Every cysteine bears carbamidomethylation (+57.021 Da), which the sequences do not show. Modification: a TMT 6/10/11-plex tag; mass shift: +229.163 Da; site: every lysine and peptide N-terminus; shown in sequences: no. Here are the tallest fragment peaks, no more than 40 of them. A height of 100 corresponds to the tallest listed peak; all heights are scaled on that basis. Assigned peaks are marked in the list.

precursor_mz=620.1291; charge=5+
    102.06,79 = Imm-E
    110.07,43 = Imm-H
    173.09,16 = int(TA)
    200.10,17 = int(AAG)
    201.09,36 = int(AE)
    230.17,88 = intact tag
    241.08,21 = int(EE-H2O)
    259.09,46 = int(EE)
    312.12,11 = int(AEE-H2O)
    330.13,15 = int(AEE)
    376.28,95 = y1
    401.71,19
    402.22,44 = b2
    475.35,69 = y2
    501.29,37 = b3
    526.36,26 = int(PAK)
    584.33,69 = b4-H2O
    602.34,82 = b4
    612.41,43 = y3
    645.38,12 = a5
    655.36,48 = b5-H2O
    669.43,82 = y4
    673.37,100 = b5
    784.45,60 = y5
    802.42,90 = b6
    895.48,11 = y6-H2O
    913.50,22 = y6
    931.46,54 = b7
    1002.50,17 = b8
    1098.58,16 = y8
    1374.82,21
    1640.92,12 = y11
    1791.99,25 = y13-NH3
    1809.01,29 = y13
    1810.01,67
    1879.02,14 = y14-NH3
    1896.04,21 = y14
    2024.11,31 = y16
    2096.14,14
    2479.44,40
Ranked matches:
1. GDVTAEEAAGASPAKANGQEN[Deamidated]GHVK (near certain)
Modified residues: deamidation on N21; Precursor mass error: -0.0 ppm; Share of listed intensity explained: 90%; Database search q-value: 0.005; Protein's organism: Homo sapiens

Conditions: The material is from Homo sapiens. The protease used was trypsin. Run on Q Exactive HF-X. Note that fragments of known charge are reported as if singly charged.